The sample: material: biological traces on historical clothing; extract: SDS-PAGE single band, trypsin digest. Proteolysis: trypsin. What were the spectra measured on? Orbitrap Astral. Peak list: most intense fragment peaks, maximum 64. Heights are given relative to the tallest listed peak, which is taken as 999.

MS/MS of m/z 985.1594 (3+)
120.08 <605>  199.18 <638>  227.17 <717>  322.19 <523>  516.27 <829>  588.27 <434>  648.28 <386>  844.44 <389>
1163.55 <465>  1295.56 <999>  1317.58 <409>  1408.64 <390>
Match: LLSSVQGEKIDEVFIGSC[+57.0215]M[+15.9949]TNIGHFR, probability 0.90
Modifications: carbamidomethylation on C18 and oxidation on M19; Molecular formula: C128H205N35O41S2; Calculated monoisotopic mass: 2952.4474 Da; Explained intensity: 88%; Bond coverage: 7 of 25; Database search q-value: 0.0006; Order not fixed by the main ion series: S3-Q6, G7-F14, G16-M19, T20-I22, G23-H24, F25-R26
Identified fragments: 322.19 = y2, 516.27 = y4, 844.44 = y7, 1295.56 = y11, 648.28 = y11++, 1408.64 = y12, 1163.55 = y20++, 227.17 = b2, 199.18 = a2, 120.08 = imm. F